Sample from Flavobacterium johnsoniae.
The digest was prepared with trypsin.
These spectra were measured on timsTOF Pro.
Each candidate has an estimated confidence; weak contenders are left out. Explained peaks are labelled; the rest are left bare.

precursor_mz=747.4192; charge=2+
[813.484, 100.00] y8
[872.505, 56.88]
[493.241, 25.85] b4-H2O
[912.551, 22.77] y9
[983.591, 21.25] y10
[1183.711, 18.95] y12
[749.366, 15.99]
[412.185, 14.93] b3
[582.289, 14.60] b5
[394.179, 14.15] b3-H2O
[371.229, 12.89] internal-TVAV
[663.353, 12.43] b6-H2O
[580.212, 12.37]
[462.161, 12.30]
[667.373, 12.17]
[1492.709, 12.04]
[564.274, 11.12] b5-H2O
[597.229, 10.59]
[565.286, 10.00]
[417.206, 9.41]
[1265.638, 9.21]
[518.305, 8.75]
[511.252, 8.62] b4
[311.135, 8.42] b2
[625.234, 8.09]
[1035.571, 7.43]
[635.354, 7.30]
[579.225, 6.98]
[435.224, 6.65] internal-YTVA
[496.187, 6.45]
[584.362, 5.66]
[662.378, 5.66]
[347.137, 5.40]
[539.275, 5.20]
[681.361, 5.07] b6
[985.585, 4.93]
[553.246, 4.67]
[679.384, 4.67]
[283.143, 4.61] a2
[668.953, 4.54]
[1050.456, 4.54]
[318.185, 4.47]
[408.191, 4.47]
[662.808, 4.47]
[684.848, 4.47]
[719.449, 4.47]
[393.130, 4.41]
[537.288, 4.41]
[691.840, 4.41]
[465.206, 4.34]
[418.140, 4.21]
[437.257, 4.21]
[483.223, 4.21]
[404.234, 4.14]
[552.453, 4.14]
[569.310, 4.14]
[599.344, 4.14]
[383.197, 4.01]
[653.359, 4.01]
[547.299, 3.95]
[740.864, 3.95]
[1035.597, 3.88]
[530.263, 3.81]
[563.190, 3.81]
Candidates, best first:
* FYTVAVPALTNAVK (prob. 0.90)
Modified residues: none
Molecular formula: C71H112N16O19
Theoretical neutral mass: 1492.8290 Da
Precursor error: -3.4 ppm
Bond coverage: 5 of 13
Residues the ladder does not order: F1-Y2, P7-K14